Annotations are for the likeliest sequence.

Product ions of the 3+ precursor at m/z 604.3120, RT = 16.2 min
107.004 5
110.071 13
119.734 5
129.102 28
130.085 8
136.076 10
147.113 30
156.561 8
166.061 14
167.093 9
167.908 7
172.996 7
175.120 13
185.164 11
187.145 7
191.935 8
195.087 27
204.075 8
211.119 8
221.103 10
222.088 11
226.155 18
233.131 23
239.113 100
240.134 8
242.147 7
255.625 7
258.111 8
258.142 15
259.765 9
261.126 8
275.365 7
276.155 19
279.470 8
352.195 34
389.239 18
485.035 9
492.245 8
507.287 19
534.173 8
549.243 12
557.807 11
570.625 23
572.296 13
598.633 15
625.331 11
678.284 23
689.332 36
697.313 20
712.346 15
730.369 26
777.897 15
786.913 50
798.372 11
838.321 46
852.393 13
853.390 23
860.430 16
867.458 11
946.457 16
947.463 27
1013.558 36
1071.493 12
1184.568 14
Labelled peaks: 147.113 (y1 +K), 276.155 (y2 +E), 389.239 (y3 +I), 1013.558 (y9), 507.287 (y9 2+), 557.807 (y10 2+ +T), 730.369 (y13 2+ +TED), 786.913 (y14 2+ +L), 570.625 (y15 3+ +H), 239.113 (b2 +TH), 352.195 (b3 +L), 697.313 (b6 +TED), 798.372 (b7 +T), 129.102 (y1-H2O), 130.085 (y1-NH3), 258.142 (y2-H2O), 777.897 (y14-H2O 2+), 221.103 (b2-H2O), 211.119 (a2), 598.633 (prec-NH3 3+), 226.155 (int PK), 625.331 (int PKVNAD), 110.071 (imm H)
Assignment: THLTEDTPKVNADIEK, 0.90
PTMs: none
Precursor mass error: +1.8 ppm
Protein match: Sterol-4-alpha-carboxylate 3-dehydrogenase, decarboxylating (NSDHL, Q15738)
Stretches of unproven order: T4-D6, P8-D13

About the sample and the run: Biological source: Homo sapiens. The sample was digested using trypsin. Spectra from Q Exactive Plus, fragmentation method HCD.